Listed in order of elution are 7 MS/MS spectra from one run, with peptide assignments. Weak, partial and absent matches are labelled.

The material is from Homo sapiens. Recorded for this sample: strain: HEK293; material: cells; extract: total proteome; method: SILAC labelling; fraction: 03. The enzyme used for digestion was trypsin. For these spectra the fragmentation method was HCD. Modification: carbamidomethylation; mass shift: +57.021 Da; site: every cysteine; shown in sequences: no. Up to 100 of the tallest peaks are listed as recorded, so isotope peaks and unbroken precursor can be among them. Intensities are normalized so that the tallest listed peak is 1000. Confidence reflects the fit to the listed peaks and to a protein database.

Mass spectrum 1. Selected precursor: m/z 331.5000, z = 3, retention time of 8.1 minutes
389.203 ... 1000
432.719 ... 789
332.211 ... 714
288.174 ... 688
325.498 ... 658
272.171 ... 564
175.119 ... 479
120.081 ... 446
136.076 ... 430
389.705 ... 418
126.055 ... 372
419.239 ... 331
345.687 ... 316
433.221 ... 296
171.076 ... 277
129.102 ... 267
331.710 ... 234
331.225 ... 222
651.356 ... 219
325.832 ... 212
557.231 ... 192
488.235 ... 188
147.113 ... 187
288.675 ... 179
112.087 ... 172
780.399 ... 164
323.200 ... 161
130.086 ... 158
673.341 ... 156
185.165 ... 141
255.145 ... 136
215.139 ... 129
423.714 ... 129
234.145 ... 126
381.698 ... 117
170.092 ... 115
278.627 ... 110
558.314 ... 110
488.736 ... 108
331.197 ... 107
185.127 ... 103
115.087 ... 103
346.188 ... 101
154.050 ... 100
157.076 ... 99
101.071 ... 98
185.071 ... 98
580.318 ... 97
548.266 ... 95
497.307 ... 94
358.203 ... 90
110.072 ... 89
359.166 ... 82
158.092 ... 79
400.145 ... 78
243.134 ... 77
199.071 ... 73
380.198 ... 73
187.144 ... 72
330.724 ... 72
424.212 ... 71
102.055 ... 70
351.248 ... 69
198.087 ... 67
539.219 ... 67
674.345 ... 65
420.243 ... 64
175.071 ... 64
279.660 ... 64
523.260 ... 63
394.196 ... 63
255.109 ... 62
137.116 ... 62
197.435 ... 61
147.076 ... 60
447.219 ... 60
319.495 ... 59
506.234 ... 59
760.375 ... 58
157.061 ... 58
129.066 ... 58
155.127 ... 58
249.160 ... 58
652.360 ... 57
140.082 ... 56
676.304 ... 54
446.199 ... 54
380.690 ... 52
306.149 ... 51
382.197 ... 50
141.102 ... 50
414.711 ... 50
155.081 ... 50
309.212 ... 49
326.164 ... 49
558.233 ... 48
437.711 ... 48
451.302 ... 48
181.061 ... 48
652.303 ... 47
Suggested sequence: QSSDRFPR (high)
Fragment ions: 175.12 [y1]; 272.17 [y2]; 419.24 [y3]; 288.17 [y4^2+]; 345.69 [y5^2+]; 389.20 [y6^2+]; 432.72 [y7^2+]; 158.09 [y1-NH3]; 255.15 [y2-NH3]; 558.31 [y4-NH3]; 279.66 [y4-NH3^2+]; 673.34 [y5-NH3]; 760.38 [y6-NH3]; 380.20 [y6-H2O^2+]; 380.69 [y6-NH3^2+]; 423.71 [y7-H2O^2+]; 198.09 [b2-H2O]; 199.07 [b2-NH3]; 400.15 [b4-H2O]; 557.23 [b5-NH3]; 278.63 [b5-H2O^2+]; 101.07 [a1]; 325.50 [prec-H2O^3+]; 147.08 [int. SS-CO]; 157.06 [int. SS-H2O]; 175.07 [int. SS]; 359.17 [int. SDR]; 446.20 [int. SSDR]; 506.23 [int. SDRF]; 112.09 [R-NH3 immonium]; 120.08 [F immonium]; 288.68 [y4^2+ M+1]; 325.83 [prec-H2O^3+ M+1]; 326.16 [prec-H2O^3+ M+2]; 346.19 [y5^2+ M+1]; 389.71 [y6^2+ M+1]; 420.24 [y3 M+1]; 424.21 [y7-H2O^2+ M+1]; 433.22 [y7^2+ M+1]; 558.23 [b5-NH3 M+1]; 674.35 [y5-NH3 M+1]

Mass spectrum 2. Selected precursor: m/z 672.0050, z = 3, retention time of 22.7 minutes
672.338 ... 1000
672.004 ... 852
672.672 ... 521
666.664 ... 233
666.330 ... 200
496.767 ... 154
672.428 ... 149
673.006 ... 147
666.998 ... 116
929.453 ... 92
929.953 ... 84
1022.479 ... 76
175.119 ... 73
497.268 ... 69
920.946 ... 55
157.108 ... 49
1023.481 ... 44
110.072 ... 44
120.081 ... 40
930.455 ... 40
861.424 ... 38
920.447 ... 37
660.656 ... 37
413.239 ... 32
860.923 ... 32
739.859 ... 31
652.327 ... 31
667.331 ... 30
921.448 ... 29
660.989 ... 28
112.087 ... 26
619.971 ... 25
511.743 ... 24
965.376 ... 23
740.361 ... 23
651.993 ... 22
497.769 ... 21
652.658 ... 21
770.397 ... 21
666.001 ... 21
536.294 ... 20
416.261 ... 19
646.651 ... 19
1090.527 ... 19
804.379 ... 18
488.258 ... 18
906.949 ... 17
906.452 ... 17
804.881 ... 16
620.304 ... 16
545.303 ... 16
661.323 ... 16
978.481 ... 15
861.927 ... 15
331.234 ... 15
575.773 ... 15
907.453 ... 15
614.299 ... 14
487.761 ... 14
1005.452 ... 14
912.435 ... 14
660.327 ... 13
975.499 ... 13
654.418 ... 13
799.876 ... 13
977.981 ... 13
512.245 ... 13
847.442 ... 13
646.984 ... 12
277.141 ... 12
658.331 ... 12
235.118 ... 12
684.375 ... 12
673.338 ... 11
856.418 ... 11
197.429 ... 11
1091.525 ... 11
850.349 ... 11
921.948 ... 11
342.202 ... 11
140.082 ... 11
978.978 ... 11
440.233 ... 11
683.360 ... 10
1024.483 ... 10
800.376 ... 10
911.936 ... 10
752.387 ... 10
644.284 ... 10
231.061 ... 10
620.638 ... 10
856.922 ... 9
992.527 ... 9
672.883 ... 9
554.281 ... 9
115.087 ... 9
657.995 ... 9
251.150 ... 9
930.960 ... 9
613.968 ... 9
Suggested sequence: RHLEFSHDQYRELQR (very high)
Fragment ions: 175.12 [y1]; 416.26 [y3]; 545.30 [y4]; 992.53 [y7]; 496.77 [y7^2+]; 554.28 [y8^2+]; 666.33 [y10^2+]; 739.86 [y11^2+]; 804.38 [y12^2+]; 860.92 [y13^2+]; 929.45 [y14^2+]; 619.97 [y14^3+]; 536.29 [b4]; 683.36 [b5]; 770.40 [b6]; 1022.48 [b8]; 511.74 [b8^2+]; 575.77 [b9^2+]; 799.88 [b12^2+]; 856.42 [b13^2+]; 920.45 [b14^2+]; 157.11 [y1-H2O]; 684.38 [y5-NH3]; 342.20 [y5-H2O^2+]; 847.44 [y6-NH3]; 975.50 [y7-NH3]; 487.76 [y7-H2O^2+]; 488.26 [y7-NH3^2+]; 1090.53 [y8-NH3]; 614.30 [y9-NH3^2+]; 920.95 [y14-NH3^2+]; 277.14 [b2-NH3]; 752.39 [b6-H2O]; 1005.45 [b8-NH3]; 911.94 [b14-NH3^2+]; 666.00 [prec-H2O^3+]; 672.00 [prec^3+]; 251.15 [int. HL]; 110.07 [H immonium]; 112.09 [R-NH3 immonium]; 120.08 [F immonium]; 497.27 [y7^2+ M+1]; 497.77 [y7^2+ M+2]; 512.25 [b8^2+ M+1]; 620.30 [y14^3+ M+1]; 620.64 [y14^3+ M+2]; 672.34 [prec^3+ M+1]; 672.67 [prec^3+ M+2]; 673.01 [prec^3+ M+3]; 740.36 [y11^2+ M+1]; 800.38 [b12^2+ M+1]; 804.88 [y12^2+ M+1]; 856.92 [b13^2+ M+1]; 861.42 [y13^2+ M+1]; 861.93 [y13^2+ M+2]; 912.44 [b14-NH3^2+ M+1]; 921.45 [y14-NH3^2+ M+1]; 921.95 [y14-NH3^2+ M+2]; 929.95 [y14^2+ M+1]; 930.46 [y14^2+ M+2]; 930.96 [y14^2+ M+3]; 1023.48 [b8 M+1]; 1024.48 [b8 M+2]; 1091.53 [y8-NH3 M+1]

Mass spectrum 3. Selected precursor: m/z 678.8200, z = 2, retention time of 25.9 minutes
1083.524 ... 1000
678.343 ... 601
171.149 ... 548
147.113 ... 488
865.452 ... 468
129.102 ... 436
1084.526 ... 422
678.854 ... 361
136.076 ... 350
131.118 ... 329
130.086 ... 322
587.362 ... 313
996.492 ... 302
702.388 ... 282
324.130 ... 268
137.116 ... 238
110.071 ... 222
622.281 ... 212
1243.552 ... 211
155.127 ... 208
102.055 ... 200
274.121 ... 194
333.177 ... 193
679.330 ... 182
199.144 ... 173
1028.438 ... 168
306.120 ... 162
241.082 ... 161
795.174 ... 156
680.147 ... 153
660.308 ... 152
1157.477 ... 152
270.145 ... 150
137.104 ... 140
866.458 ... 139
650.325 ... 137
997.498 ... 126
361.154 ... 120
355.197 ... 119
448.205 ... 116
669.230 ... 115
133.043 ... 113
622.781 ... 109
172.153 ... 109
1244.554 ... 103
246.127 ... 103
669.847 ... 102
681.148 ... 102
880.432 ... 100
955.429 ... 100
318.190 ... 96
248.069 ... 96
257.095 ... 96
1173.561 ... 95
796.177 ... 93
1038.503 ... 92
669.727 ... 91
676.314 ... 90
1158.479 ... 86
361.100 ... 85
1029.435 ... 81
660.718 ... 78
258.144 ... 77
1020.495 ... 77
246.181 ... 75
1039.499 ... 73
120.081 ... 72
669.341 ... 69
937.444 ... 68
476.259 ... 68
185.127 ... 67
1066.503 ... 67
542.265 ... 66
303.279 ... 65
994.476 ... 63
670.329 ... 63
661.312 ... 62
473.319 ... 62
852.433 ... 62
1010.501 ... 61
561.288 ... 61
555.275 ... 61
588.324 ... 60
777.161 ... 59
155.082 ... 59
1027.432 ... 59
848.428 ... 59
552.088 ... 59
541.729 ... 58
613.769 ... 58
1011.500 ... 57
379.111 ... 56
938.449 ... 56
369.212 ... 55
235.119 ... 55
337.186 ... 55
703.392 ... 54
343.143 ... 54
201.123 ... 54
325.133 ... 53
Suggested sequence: ICSMYDNLRGK (high)
Fragment ions: 147.11 [y1]; 473.32 [y4]; 587.36 [y5]; 702.39 [y6]; 865.45 [y7]; 996.49 [y8]; 1083.52 [y9]; 542.27 [y9^2+]; 1243.55 [y10]; 622.28 [y10^2+]; 274.12 [b2]; 361.15 [b3]; 129.10 [y1-H2O]; 130.09 [y1-NH3]; 848.43 [y7-NH3]; 1066.50 [y9-NH3]; 613.77 [y10-NH3^2+]; 343.14 [b3-H2O]; 246.13 [a2]; 361.10 [int. CSM-H2O]; 379.11 [int. CSM]; 133.04 [C(cam) immonium]; 136.08 [Y immonium]; 622.78 [y10^2+ M+1]; 703.39 [y6 M+1]; 866.46 [y7 M+1]; 997.50 [y8 M+1]; 1084.53 [y9 M+1]; 1244.55 [y10 M+1]

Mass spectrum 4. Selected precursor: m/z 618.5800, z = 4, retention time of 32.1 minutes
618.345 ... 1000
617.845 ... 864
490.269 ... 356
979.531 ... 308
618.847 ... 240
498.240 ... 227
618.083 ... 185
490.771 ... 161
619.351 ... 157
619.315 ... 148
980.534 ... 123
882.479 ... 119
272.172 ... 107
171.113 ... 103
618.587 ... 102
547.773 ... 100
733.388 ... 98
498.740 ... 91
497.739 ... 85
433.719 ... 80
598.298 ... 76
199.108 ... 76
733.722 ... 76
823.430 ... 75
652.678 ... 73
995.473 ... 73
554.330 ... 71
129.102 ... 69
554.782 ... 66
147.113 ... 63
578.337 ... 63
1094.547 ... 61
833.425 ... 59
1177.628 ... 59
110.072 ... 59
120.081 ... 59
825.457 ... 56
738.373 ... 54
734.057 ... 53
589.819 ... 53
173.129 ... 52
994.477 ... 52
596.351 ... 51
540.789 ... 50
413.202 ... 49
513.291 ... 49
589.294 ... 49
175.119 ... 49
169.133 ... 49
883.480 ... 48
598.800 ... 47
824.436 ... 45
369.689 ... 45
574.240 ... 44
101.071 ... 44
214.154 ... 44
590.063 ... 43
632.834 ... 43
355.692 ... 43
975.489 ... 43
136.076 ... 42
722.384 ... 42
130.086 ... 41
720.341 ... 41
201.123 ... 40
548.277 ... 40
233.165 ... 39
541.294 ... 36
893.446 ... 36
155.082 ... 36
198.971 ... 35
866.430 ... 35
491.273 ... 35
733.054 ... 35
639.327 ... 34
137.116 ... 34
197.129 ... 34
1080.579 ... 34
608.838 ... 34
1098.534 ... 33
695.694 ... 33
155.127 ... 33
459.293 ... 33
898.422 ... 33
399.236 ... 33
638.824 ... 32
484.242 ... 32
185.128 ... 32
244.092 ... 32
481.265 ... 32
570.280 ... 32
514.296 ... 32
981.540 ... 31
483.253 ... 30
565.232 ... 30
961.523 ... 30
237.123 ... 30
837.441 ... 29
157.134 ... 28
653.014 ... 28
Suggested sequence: VPGMRQPAQELSPTPGGTAHQALK (high)
Fragment ions: 147.11 [y1]; 459.29 [y4]; 596.35 [y5]; 825.46 [y8]; 882.48 [y9]; 979.53 [y10]; 490.27 [y10^2+]; 1080.58 [y11]; 540.79 [y11^2+]; 1177.63 [y12]; 632.83 [y13^2+]; 197.13 [b2]; 837.44 [b8]; 483.25 [b9^2+]; 1094.55 [b10]; 547.77 [b10^2+]; 129.10 [y1-H2O]; 130.09 [y1-NH3]; 961.52 [y10-H2O]; 481.27 [y10-H2O^2+]; 638.82 [b12-H2O^2+]; 738.37 [b14-NH3^2+]; 169.13 [a2]; 824.44 [prec^3+]; 570.28 [int. PGMRQ]; 101.07 [Q immonium]; 110.07 [H immonium]; 490.77 [y10^2+ M+1]; 491.27 [y10^2+ M+2]; 541.29 [y11^2+ M+1]; 548.28 [b10^2+ M+1]; 639.33 [b12-H2O^2+ M+1]; 883.48 [y9 M+1]; 980.53 [y10 M+1]; 981.54 [y10 M+2]

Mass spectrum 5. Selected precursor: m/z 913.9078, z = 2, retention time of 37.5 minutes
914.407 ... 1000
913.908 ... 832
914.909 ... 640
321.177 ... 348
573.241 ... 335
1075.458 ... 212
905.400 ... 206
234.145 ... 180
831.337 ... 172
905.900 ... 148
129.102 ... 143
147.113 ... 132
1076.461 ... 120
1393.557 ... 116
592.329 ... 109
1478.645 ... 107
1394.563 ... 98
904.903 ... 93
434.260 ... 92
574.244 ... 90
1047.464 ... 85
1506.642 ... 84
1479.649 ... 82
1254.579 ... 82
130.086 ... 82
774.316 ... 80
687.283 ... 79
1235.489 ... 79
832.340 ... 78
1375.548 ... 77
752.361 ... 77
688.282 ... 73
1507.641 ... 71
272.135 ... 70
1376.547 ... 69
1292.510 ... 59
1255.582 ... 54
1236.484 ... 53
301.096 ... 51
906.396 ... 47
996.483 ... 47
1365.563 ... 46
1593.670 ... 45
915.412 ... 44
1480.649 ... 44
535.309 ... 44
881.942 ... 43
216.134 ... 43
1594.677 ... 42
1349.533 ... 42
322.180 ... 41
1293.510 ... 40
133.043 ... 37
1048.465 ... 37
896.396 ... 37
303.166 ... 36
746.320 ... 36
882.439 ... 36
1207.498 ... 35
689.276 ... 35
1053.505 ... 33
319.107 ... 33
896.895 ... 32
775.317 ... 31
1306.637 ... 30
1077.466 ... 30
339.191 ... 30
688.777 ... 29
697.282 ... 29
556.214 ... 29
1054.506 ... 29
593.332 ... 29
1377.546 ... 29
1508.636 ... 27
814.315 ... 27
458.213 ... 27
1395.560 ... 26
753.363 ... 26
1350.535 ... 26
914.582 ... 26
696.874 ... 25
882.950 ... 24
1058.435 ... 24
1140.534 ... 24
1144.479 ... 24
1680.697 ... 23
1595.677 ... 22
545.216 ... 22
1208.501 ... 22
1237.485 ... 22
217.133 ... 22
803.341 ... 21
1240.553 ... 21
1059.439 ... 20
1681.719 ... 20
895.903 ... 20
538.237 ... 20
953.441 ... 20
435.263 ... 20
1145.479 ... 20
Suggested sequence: RDWDNSGPFCGTISSK (very high)
Fragment ions: 147.11 [y1]; 234.15 [y2]; 321.18 [y3]; 434.26 [y4]; 535.31 [y5]; 592.33 [y6]; 752.36 [y7]; 996.48 [y9]; 1053.51 [y10]; 1140.53 [y11]; 1254.58 [y12]; 272.14 [b2]; 458.21 [b3]; 573.24 [b4]; 687.28 [b5]; 774.32 [b6]; 831.34 [b7]; 1075.46 [b9]; 538.24 [b9^2+]; 1235.49 [b10]; 1292.51 [b11]; 1393.56 [b12]; 697.28 [b12^2+]; 1506.64 [b13]; 1593.67 [b14]; 1680.70 [b15]; 129.10 [y1-H2O]; 130.09 [y1-NH3]; 216.13 [y2-H2O]; 303.17 [y3-H2O]; 556.21 [b4-NH3]; 814.32 [b7-NH3]; 1058.44 [b9-NH3]; 1375.55 [b12-H2O]; 746.32 [a6]; 803.34 [a7]; 1047.46 [a9]; 1207.50 [a10]; 1365.56 [a12]; 1478.65 [a13]; 904.90 [prec-H2O^2+]; 905.40 [prec-NH3^2+]; 913.91 [prec^2+]; 301.10 [int. CGT-H2O]; 319.11 [int. CGT]; 133.04 [C(cam) immonium]; 322.18 [y3 M+1]; 435.26 [y4 M+1]; 574.24 [b4 M+1]; 593.33 [y6 M+1]; 753.36 [y7 M+1]; 775.32 [b6 M+1]; 832.34 [b7 M+1]; 905.90 [prec-NH3^2+ M+1]; 906.40 [prec-NH3^2+ M+2]; 914.41 [prec^2+ M+1]; 914.91 [prec^2+ M+2]; 915.41 [prec^2+ M+3]; 1048.47 [a9 M+1]; 1054.51 [y10 M+1]; 1059.44 [b9-NH3 M+1]; 1076.46 [b9 M+1]; 1077.47 [b9 M+2]; 1208.50 [a10 M+1]; 1236.48 [b10 M+1]; 1237.49 [b10 M+2]; 1255.58 [y12 M+1]; 1293.51 [b11 M+1]; 1376.55 [b12-H2O M+1]; 1377.55 [b12-H2O M+2]; 1394.56 [b12 M+1]; 1395.56 [b12 M+2]; 1479.65 [a13 M+1]; 1480.65 [a13 M+2]; 1507.64 [b13 M+1]; 1508.64 [b13 M+2]; 1594.68 [b14 M+1]; 1595.68 [b14 M+2]

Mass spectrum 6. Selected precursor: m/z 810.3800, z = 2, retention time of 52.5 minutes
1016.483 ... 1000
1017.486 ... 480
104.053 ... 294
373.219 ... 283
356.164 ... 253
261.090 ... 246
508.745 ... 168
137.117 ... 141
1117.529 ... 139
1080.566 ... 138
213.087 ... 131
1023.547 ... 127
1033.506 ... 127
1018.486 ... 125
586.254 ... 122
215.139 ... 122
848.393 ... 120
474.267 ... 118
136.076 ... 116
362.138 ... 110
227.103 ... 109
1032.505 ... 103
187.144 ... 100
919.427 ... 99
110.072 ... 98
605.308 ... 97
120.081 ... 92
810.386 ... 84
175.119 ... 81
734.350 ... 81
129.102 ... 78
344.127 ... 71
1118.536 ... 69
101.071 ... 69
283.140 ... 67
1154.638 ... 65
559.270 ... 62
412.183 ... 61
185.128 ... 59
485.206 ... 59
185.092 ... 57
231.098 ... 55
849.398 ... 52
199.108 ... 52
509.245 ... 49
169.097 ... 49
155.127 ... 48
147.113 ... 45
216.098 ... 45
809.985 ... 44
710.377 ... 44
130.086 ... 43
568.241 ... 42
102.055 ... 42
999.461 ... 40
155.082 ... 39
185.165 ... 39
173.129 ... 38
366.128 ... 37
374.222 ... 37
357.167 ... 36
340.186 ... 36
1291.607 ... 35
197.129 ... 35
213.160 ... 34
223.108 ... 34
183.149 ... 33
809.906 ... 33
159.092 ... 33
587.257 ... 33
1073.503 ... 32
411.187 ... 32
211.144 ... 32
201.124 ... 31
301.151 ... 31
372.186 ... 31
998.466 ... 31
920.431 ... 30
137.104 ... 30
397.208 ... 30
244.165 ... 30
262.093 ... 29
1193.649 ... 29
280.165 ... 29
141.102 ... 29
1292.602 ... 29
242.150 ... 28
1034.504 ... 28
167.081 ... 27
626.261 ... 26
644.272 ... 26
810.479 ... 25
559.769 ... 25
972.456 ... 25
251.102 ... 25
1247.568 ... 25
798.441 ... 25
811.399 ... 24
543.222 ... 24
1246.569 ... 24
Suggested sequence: QLMETPANEMTPTR picked at isotope +1 (moderate) or Q[+0.9840]LMETPANEMTPTR (very low)
Fragment ions, assuming the first: 175.12 [y1]; 373.22 [y3]; 474.27 [y4]; 605.31 [y5]; 734.35 [y6]; 848.39 [y7]; 919.43 [y8]; 1016.48 [y9]; 508.75 [y9^2+]; 1117.53 [y10]; 559.27 [y10^2+]; 242.15 [b2]; 998.47 [y9-H2O]; 999.46 [y9-NH3]; 356.16 [b3-NH3]; 485.21 [b4-NH3]; 586.25 [b5-NH3]; 101.07 [a1]; 141.10 [int. PA-CO]; 169.10 [int. PA]; 199.11 [int. TP]; 213.09 [int. ET-H2O]; 231.10 [int. ET]; 261.09 [int. ME]; 283.14 [int. PAN]; 344.13 [int. MET-H2O]; 362.14 [int. MET]; 412.18 [int. PANE]; 543.22 [int. PANEM]; 644.27 [int. PANEMT]; 102.06 [E immonium]; 104.05 [M immonium]; 262.09 [int. ME M+1]; 357.17 [b3-NH3 M+1]; 374.22 [y3 M+1]; 509.25 [y9^2+ M+1]; 559.77 [y10^2+ M+1]; 587.26 [b5-NH3 M+1]; 849.40 [y7 M+1]; 920.43 [y8 M+1]; 1017.49 [y9 M+1]; 1018.49 [y9 M+2]; 1118.54 [y10 M+1]

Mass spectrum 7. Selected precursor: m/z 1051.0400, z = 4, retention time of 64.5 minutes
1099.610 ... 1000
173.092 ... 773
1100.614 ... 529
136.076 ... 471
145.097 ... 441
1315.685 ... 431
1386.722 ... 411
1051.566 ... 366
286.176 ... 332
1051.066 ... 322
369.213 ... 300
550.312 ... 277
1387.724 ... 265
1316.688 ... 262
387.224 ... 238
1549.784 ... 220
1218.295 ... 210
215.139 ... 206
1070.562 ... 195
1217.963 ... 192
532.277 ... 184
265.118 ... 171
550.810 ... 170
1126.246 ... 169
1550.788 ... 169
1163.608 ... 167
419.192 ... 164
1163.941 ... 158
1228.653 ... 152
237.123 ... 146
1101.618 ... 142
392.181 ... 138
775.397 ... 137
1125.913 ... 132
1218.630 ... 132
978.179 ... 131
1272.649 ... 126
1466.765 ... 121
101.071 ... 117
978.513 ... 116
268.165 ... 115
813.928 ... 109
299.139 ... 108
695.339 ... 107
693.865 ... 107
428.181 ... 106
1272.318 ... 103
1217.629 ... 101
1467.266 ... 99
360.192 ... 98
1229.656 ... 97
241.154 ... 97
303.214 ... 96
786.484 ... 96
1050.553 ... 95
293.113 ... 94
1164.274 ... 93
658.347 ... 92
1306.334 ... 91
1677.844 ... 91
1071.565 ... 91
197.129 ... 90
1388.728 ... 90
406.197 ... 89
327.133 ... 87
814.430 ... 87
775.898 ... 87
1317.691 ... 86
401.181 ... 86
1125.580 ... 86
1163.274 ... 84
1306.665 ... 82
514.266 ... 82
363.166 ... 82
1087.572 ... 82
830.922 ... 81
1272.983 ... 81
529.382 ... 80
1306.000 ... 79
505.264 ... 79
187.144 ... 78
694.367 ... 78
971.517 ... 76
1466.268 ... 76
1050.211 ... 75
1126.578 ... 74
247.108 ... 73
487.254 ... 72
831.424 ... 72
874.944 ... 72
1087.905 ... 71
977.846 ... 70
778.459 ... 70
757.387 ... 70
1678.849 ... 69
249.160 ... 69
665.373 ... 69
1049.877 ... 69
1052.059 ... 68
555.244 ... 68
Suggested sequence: TALTYYLDITN[+0.9840]PPRTNVLYELAQYASEPSEQELLRK (moderate) or TALTYYLDITNPPRTNVLYELAQYASEPSEQELLRK picked at isotope +1 (very low) or TALTYYLDITNPPRTN[+0.9840]VLYELAQYASEPSEQELLRK (very low)
Fragment ions, assuming the first: 303.21 [y2]; 529.38 [y4]; 786.48 [y6]; 1099.61 [y9]; 550.31 [y9^2+]; 1228.65 [y10]; 1315.69 [y11]; 658.35 [y11^2+]; 1386.72 [y12]; 693.87 [y12^2+]; 1549.78 [y13]; 775.40 [y13^2+]; 1677.84 [y14]; 874.94 [y15^2+]; 1466.27 [y25^2+]; 977.85 [y25^3+]; 173.09 [b2]; 286.18 [b3]; 387.22 [b4]; 268.17 [b3-H2O]; 369.21 [b4-H2O]; 532.28 [b5-H2O]; 695.34 [b6-H2O]; 145.10 [a2]; 187.14 [int. LT-CO]; 197.13 [int. LT-H2O]; 215.14 [int. LT]; 237.12 [int. TY-CO]; 247.11 [int. TY-H2O]; 265.12 [int. TY]; 293.11 [int. YE]; 299.14 [int. YY-CO]; 327.13 [int. YY]; 363.17 [int. AQY]; 392.18 [int. YLD]; 406.20 [int. LYE]; 428.18 [int. TYY]; 505.26 [int. YLDI]; 555.24 [int. YYLD]; 665.37 [int. PPRTNV]; 101.07 [Q immonium]; 136.08 [Y immonium]; 550.81 [y9^2+ M+1]; 694.37 [y12^2+ M+1]; 775.90 [y13^2+ M+1]; 978.18 [y25^3+ M+1]; 978.51 [y25^3+ M+2]; 1100.61 [y9 M+1]; 1101.62 [y9 M+2]; 1229.66 [y10 M+1]; 1316.69 [y11 M+1]; 1317.69 [y11 M+2]; 1387.72 [y12 M+1]; 1388.73 [y12 M+2]; 1466.77 [y25^2+ M+1]; 1467.27 [y25^2+ M+2]; 1550.79 [y13 M+1]; 1678.85 [y14 M+1]